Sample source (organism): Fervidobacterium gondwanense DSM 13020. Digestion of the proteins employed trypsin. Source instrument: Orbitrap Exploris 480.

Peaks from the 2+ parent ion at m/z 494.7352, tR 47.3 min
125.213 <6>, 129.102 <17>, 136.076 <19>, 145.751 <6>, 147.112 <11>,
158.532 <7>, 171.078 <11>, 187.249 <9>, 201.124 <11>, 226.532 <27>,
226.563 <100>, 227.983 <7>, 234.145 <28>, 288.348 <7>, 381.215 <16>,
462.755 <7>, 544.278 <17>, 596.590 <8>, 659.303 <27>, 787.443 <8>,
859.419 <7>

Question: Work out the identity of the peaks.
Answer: 129.102 (y1-H2O) | 136.076 (Y immonium) | 147.112 (y1) | 234.145 (y2) | 381.215 (y3) | 544.278 (y4) | 659.303 (y5) | 859.419 (y7)

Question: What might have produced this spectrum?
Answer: ESLDYFSK
Assignment confidence: 0.99

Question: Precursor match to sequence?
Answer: We calculate m/z 494.7347, so the error is +0.9 ppm.